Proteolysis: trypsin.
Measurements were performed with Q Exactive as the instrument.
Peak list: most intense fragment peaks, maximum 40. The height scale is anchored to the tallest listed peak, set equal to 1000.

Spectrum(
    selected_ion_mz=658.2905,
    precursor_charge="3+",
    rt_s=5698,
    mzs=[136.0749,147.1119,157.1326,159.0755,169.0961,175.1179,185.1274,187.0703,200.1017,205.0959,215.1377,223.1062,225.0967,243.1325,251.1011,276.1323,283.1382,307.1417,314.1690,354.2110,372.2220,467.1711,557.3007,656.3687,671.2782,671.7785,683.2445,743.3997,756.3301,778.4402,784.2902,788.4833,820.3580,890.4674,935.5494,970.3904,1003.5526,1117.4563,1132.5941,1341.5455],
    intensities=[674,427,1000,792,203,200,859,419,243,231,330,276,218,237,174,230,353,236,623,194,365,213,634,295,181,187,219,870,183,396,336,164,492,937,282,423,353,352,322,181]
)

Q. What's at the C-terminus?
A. K, that is, lysine.

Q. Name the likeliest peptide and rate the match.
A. DAFGAAVSHFSVTSEC(+57.02)C(+57.02)K - very strong

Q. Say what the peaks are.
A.
147.1119 → y1
307.1417 → y2
467.1711 → y3
683.2445 → y5
784.2902 → y6
970.3904 → y8
1117.4563 → y9
1341.5455 → y11
671.2782 → y11^2
756.3301 → y13^2
820.3580 → y15^2
187.0703 → b2
159.0755 → a2
200.1017 → int. GAA
276.1323 → int. AFG
671.7785 → y11^2 isotope
Likely interfering peptide: AIELFSVGQGPAK (2+), giving b2 185.1274, b3 314.1690, y4 372.2220, y6 557.3007, y7 656.3687, y8 743.3997, y9 890.4674, y10 1003.5526, y11 1132.5941